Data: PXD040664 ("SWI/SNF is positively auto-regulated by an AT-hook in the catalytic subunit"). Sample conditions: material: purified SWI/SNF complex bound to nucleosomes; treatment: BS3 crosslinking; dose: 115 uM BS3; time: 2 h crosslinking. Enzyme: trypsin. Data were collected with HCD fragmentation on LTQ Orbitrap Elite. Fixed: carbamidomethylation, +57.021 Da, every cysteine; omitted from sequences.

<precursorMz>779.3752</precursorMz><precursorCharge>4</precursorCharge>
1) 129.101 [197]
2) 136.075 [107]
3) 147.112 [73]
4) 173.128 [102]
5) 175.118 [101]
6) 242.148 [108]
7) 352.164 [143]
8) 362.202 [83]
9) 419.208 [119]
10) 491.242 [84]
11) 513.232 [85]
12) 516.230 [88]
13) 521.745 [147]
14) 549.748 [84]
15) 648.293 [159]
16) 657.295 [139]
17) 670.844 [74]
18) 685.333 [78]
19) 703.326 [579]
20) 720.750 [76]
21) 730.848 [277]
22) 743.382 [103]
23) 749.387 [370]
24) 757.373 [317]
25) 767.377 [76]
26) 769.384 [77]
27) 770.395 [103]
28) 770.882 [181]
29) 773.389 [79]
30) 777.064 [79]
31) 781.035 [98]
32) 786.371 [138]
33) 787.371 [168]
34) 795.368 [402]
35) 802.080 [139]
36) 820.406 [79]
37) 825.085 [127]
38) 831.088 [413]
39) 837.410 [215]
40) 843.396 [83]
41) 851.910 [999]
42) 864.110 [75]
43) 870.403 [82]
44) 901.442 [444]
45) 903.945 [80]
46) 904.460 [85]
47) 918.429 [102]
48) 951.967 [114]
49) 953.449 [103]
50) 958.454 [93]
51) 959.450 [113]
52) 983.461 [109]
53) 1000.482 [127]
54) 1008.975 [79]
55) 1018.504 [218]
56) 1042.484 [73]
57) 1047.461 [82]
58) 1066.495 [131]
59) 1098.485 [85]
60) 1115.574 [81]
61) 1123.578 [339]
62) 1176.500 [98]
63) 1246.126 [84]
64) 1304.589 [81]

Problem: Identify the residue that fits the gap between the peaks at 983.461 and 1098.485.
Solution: The gap comes to 115.024. The residue that fits is asparagine (N) with deamidation, residue mass 115.027.

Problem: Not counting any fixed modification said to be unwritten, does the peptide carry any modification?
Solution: Yes, the peptide bears deamidation on N9.

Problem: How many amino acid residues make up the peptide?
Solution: It contains 27 residues.

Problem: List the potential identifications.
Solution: IQKEEEPEN[Deamidated]NTVIEGVKEESQPDENTK
ID confidence: high

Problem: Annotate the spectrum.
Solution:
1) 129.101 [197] y1-H2O
2) 136.075 [107] unassigned
3) 147.112 [73] y1
4) 173.128 [102] unassigned
5) 175.118 [101] unassigned
6) 242.148 [108] b2
7) 352.164 [143] y6++
8) 362.202 [83] y3
9) 419.208 [119] b7-NH3++
10) 491.242 [84] y4
11) 513.232 [85] unassigned
12) 516.230 [88] int(KEEE)
13) 521.745 [147] unassigned
14) 549.748 [84] b9++
15) 648.293 [159] b11-H2O++
16) 657.295 [139] b11++
17) 670.844 [74] unassigned
18) 685.333 [78] unassigned
19) 703.326 [579] y6
20) 720.750 [76] unassigned
21) 730.848 [277] y13++
22) 743.382 [103] unassigned
23) 749.387 [370] unassigned
24) 757.373 [317] b6
25) 767.377 [76] unassigned
26) 769.384 [77] unassigned
27) 770.395 [103] unassigned
28) 770.882 [181] unassigned
29) 773.389 [79] unassigned
30) 777.064 [79] unassigned
31) 781.035 [98] unassigned
32) 786.371 [138] y14-H2O++
33) 787.371 [168] unassigned
34) 795.368 [402] y14++
35) 802.080 [139] unassigned
36) 820.406 [79] unassigned
37) 825.085 [127] unassigned
38) 831.088 [413] unassigned
39) 837.410 [215] b7-NH3
40) 843.396 [83] y15-NH3++
41) 851.910 [999] y15++
42) 864.110 [75] unassigned
43) 870.403 [82] unassigned
44) 901.442 [444] y16++
45) 903.945 [80] unassigned
46) 904.460 [85] unassigned
47) 918.429 [102] y8
48) 951.967 [114] y17++
49) 953.449 [103] unassigned
50) 958.454 [93] y25+++
51) 959.450 [113] unassigned
52) 983.461 [109] b8
53) 1000.482 [127] y18-NH3++
54) 1008.975 [79] y18++
55) 1018.504 [218] unassigned
56) 1042.484 [73] unassigned
57) 1047.461 [82] y9
58) 1066.495 [131] y19++
59) 1098.485 [85] b9
60) 1115.574 [81] unassigned
61) 1123.578 [339] unassigned
62) 1176.500 [98] y10
63) 1246.126 [84] unassigned
64) 1304.589 [81] y11

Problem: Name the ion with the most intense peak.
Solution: The peak at m/z 851.910 is assigned to y15++, which represents the last 15 residues (IEGVKEESQPDENTK), charge 2+.

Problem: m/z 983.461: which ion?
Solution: m/z 983.461 corresponds to b8, i.e. the first 8 residues (IQKEEEPE), charge 1+.